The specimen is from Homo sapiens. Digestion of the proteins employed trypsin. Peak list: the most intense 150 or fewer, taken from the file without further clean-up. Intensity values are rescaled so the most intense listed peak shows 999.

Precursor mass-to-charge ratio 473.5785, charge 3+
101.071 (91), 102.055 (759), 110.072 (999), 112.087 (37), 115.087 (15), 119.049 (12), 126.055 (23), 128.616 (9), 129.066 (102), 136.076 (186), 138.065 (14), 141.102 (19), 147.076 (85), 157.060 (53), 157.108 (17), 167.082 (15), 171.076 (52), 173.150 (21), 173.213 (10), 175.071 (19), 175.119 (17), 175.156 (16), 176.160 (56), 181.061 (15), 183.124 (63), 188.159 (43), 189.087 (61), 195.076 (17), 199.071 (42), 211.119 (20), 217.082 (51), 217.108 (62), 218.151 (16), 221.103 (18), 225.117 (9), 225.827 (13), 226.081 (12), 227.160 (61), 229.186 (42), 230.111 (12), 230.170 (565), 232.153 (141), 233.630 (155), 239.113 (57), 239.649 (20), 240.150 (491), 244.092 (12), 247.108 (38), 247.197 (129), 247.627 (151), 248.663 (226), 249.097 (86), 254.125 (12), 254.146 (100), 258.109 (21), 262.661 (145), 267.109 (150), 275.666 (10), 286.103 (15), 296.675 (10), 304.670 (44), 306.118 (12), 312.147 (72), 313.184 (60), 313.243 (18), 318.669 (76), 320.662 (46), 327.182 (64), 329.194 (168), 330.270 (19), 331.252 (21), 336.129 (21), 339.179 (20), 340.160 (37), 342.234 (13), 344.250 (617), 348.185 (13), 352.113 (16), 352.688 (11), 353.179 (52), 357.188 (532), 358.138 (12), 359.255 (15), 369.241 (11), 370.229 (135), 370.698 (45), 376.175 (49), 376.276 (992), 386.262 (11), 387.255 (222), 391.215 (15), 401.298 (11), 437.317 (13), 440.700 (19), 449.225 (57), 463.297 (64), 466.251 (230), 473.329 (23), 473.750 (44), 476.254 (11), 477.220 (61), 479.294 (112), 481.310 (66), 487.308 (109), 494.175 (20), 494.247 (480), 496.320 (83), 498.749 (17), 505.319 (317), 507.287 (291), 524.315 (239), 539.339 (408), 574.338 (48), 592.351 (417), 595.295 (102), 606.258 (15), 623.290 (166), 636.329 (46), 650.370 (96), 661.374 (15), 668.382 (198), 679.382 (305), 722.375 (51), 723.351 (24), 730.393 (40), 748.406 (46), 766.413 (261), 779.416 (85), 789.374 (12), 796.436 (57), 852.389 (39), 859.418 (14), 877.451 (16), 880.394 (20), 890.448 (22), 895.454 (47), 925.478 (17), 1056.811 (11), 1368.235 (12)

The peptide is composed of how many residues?
9 amino acid residues.

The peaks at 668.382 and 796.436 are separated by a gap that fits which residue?
The separation is 128.054, consistent with glutamine (Q) at residue mass 128.059.

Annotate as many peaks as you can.
Imm-Q at 101.071 | Imm-E at 102.055 | Imm-H at 110.072 | Imm-R-NH3 at 112.087 | Imm-Y at 136.076 | b2-NH3+ at 211.119 | intact tag at 230.170 | b4-NH3++ at 239.113 | b4++ at 247.627 | b5++ at 312.147 | a3+ at 329.194 | b3-H2O+ at 339.179 | b3-NH3+ at 340.160 | b3+ at 357.188 | b6++ at 376.175 | y1+ at 376.276 | b7++ at 440.700 | a4+ at 466.251 | b4-NH3+ at 477.220 | b4+ at 494.247 | y2+ at 539.339 | a5+ at 595.295 | b5-NH3+ at 606.258 | b5+ at 623.290 | y3-H2O+ at 650.370 | y3+ at 668.382 | y4-NH3+ at 779.416 | y4+ at 796.436 | b7+ at 880.394 | y5+ at 925.478

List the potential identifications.
RAEHEQEYK[+229.1629] (99%)

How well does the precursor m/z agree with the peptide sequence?
m/z (calc) = 473.5790; error = -1.1 ppm.